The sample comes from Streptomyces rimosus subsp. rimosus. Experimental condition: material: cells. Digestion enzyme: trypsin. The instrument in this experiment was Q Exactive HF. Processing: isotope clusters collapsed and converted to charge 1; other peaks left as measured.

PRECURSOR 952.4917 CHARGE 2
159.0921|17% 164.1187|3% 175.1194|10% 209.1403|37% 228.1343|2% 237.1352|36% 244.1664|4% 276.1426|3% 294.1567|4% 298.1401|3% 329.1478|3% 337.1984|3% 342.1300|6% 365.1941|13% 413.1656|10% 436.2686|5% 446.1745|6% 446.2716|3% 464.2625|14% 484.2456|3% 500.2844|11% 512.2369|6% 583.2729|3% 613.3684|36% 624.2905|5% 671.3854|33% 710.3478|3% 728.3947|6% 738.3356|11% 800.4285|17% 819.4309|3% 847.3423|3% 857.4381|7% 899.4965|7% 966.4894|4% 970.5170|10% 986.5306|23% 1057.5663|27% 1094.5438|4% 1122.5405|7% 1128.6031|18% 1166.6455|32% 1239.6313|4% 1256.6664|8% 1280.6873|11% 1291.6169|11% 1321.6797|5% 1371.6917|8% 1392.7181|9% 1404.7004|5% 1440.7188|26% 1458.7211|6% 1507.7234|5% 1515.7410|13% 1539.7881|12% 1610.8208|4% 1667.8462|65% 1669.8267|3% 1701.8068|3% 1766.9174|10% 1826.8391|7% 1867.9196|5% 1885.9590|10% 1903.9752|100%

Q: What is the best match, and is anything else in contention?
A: {"HVGAVC[+57.0215]NPVLEDLPVER": "99%"}

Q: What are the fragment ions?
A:
175.12 → y1+
209.14 → a2+
228.13 → VGA internal
237.14 → b2+
276.14 → b3-H2O+
294.16 → b3+
337.20 → a4+
365.19 → b4+
436.27 → a5+
464.26 → b5+
500.28 → y4+
613.37 → y5+
624.29 → b6+
728.39 → y6+
738.34 → b7+
857.44 → y7+
970.52 → y8+
1166.65 → y10+
1280.69 → y11+
1291.62 → b12+
1404.70 → b13+
1440.72 → y12+
1539.79 → y13+
1610.82 → y14+
1667.85 → y15+
1766.92 → y16+
1903.98 → prec+